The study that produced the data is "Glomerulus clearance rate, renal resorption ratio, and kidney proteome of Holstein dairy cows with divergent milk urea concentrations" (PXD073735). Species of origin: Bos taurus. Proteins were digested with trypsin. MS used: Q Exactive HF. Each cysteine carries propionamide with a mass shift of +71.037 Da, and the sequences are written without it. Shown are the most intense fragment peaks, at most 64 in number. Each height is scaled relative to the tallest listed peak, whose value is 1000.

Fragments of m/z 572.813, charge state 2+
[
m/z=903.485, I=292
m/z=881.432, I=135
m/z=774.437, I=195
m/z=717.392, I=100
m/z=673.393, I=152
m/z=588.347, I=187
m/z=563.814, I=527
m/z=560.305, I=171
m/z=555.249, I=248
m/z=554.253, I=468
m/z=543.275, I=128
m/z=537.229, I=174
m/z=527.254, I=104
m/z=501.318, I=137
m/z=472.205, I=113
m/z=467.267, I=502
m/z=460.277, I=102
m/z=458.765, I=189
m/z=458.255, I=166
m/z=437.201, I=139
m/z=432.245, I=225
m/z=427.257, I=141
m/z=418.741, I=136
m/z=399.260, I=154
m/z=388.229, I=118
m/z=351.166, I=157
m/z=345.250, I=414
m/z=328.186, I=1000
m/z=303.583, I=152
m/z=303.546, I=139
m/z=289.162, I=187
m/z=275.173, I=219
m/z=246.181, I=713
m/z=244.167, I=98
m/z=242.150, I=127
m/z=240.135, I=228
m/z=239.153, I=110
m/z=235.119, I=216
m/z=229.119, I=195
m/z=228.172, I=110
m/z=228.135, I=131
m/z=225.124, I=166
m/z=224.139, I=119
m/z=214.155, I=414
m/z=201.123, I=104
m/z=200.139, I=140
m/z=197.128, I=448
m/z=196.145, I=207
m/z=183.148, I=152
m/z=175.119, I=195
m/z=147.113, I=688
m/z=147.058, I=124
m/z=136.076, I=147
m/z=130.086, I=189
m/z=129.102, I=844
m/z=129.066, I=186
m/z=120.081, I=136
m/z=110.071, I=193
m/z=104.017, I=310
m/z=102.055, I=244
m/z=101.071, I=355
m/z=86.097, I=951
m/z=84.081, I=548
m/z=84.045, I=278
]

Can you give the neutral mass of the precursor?
Multiplying (m/z − 1.00728) by 2 gives a neutral mass of 1143.611 Da.

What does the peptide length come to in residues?
10 amino acid residues.

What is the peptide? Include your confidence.
QIETLQGEVK
Confidence: high, 99%

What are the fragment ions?
| m/z | ion |
|---|---|
| 84.045 | immonium E-18 |
| 84.081 | immonium K-17 |
| 86.097 | immonium L/I |
| 101.071 | a1 |
| 102.055 | immonium E |
| 129.102 | y1-18 |
| 130.086 | y1-17 |
| 147.113 | y1 |
| 201.123 | int EV-28 |
| 214.155 | a2 |
| 224.139 | b2-18 |
| 225.124 | b2-17 |
| 228.172 | y2-18 |
| 229.119 | int EV |
| 242.150 | b2 |
| 246.181 | y2 |
| 432.245 | y4 |
| 543.275 | y5-17 |
| 560.305 | y5 |
| 563.814 | p-18(2+) |
| 673.393 | y6 |
| 774.437 | y7 |
| 881.432 | b8-18 |
| 903.485 | y8 |

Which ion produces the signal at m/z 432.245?
m/z 432.245 is assigned as y4, that is, the last 4 residues (GEVK), charge 1+.

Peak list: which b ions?
b2.

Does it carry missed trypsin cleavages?
None.